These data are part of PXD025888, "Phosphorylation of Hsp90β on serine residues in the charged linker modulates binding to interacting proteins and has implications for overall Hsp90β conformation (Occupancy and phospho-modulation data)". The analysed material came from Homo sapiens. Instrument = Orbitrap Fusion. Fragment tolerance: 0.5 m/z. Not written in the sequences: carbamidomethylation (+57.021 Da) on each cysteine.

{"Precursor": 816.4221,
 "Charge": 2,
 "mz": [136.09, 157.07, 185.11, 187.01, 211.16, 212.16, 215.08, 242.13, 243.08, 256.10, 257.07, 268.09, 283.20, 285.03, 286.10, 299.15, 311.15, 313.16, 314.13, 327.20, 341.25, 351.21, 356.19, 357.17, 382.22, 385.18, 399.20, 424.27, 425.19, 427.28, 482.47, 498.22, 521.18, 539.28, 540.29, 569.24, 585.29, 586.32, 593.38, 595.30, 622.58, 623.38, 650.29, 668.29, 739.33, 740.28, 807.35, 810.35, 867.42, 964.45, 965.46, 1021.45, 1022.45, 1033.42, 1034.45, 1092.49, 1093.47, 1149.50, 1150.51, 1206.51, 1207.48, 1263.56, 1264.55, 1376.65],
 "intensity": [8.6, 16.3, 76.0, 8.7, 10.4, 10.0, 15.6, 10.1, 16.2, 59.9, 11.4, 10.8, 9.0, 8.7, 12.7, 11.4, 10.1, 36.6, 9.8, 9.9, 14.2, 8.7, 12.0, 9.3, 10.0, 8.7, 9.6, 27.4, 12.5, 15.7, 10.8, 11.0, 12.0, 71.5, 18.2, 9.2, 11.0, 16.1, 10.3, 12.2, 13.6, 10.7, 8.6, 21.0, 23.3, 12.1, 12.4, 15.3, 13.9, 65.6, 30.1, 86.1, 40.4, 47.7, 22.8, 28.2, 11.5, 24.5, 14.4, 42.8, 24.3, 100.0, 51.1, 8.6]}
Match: LAALGGGAGPGAAEPEQR(+10)
How sure: 0.99
Chemical formula: C62[13C]6H112N18[15N]4O24; Monoisotopic mass: 1630.8303 Da; Precursor error: -0.4 ppm; Share of listed intensity explained: 69%; From protein: Taperin (TPRN, Q4KMQ1); Precursor neutral mass: 1630.830 Da; Order taken from the database: L1-A3, A13-E14, P15-E16, Q17-R18
Ions assigned:
y14	1263.56
y10	1021.45
y1 or b2	185.11
y4	539.28
y9	964.45
b3	256.10
y14 isotope	1264.55
y13	1206.51
y10 isotope	1022.45
y2	313.16
y9 isotope	965.46
y11	1092.49
y3-H2O	424.27
y12	1149.50
y13 isotope	1207.48
y6	739.33
y5 or b9	668.29
b7	540.29
a2	157.07
y7	810.35
y12 isotope	1150.51
a4	341.25
y8	867.42
precursor-H2O^2+	807.35
y6 isotope	740.28
b8-H2O	593.38
b4-H2O	351.21
b9-H2O or y5-H2O	650.29
y15	1376.65